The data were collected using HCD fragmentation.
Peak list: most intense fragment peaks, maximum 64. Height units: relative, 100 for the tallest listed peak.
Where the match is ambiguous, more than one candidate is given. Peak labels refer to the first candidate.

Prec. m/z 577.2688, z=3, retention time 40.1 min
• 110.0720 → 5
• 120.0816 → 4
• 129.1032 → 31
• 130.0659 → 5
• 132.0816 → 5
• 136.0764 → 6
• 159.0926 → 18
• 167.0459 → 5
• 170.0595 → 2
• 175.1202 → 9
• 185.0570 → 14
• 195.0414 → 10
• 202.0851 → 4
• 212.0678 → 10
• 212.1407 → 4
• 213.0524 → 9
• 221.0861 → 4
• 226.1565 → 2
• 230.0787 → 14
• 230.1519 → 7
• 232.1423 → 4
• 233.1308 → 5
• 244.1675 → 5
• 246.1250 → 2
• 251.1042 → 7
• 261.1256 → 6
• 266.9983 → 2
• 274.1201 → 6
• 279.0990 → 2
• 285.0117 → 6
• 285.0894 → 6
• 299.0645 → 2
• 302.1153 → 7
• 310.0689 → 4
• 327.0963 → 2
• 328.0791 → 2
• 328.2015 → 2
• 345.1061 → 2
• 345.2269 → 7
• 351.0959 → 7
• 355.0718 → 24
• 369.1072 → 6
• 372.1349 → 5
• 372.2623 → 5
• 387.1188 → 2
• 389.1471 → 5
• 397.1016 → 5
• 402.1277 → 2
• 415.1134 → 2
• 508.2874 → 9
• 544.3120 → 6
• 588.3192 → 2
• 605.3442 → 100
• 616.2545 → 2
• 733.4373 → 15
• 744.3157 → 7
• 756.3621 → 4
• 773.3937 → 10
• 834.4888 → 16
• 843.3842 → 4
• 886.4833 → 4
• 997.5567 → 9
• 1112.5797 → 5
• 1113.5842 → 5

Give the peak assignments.
175.1202: y1
232.1423: y2
345.2269: y3
508.2874: y4
605.3442: y5
733.4373: y6
834.4888: y7
997.5567: y8
1112.5797: y9
230.0787: b2
345.1061: b3
328.2015: y3-NH3
588.3192: y5-NH3
212.0678: b2-H2O
213.0524: b2-NH3
327.0963: b3-H2O
328.0791: b3-NH3
415.1134: b4-NH3
202.0851: a2
212.1407: int(TK-H2O)
226.1565: int(KP)
230.1519: int(TK)
233.1308: int(PY-CO)
246.1250: int(SW-CO)
251.1042: int(DY-CO)
261.1256: int(PY)
274.1201: int(SW)
279.0990: int(DY)
302.1153: int(WD)
389.1471: int(DSW)
136.0764: imm(Y)
159.0926: imm(W)
1113.5842: y9 isotope

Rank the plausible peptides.
DNDSWDYTKPYLGR
Certainty: 99%